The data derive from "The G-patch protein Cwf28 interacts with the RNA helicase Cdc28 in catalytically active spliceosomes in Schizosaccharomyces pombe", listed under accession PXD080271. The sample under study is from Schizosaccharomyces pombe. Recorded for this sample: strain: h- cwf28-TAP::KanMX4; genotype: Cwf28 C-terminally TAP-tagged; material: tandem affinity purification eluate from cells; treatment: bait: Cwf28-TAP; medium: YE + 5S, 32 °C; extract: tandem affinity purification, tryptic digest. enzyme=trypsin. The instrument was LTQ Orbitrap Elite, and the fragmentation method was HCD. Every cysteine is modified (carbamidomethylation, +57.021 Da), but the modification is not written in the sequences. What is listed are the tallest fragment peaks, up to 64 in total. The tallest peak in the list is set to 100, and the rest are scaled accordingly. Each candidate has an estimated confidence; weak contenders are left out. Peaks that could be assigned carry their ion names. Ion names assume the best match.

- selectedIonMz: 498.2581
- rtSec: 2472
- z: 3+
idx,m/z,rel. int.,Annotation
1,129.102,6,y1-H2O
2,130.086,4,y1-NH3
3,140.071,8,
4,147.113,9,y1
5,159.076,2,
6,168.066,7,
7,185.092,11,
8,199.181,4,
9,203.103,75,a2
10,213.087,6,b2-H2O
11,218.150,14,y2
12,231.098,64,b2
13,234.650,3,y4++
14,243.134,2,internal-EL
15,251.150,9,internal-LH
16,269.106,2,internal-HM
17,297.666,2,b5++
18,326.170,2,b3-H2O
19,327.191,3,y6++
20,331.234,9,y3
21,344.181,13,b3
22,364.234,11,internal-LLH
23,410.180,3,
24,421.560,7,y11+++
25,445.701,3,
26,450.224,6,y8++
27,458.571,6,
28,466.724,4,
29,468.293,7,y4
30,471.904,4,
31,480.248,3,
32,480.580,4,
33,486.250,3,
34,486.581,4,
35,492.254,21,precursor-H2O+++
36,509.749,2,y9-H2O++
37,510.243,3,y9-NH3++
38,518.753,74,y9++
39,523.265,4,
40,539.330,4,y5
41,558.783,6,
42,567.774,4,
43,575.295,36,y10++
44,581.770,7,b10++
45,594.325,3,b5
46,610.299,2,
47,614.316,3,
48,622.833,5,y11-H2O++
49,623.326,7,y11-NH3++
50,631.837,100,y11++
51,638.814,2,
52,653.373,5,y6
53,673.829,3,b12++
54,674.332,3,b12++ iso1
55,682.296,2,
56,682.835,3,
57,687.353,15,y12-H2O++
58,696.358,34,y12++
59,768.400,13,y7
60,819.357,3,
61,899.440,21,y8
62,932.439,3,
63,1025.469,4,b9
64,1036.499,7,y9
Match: TELLHMDNAHLAK
Est. probability: 99%
Modified residues: none
Elemental formula: C64H105N19O20S
Mass error: +1.4 ppm
Cleavages seen: 12 of 12
Order not shown by the fragments: none